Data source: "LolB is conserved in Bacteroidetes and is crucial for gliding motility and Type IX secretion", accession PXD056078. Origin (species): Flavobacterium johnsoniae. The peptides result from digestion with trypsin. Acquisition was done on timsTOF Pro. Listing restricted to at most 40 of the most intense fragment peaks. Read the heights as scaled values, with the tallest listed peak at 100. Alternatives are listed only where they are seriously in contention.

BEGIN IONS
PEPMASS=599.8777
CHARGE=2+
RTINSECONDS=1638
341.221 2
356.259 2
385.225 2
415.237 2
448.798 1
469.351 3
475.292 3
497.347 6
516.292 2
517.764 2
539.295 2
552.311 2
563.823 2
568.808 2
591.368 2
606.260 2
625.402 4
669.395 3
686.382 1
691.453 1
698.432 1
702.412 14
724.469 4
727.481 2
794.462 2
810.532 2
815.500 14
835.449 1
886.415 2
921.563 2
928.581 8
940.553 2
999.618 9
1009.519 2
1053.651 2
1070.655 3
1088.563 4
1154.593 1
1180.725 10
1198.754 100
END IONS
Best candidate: KAALIGAVNTIK
Confidence in the match: 99%
Modified residues: none
Calculated monoisotopic mass: 1197.7445 Da
Mass error: -3.1 ppm
Explained intensity: 74%
Taxon: Flavobacterium johnsoniae
Measured neutral mass: 1197.741 Da
Stretches of unproven order: G6-A7, N9-K12
Marked peaks:
| m/z | ion |
|---|---|
| 469.351 | a5 |
| 475.292 | y4 |
| 497.347 | b5 |
| 591.368 | parent-NH3++ |
| 625.402 | b7 |
| 702.412 | y7 |
| 724.469 | b8 |
| 815.500 | y8 |
| 928.581 | y9 |
| 999.618 | y10 |
| 1070.655 | y11 |
| 1198.754 | parent |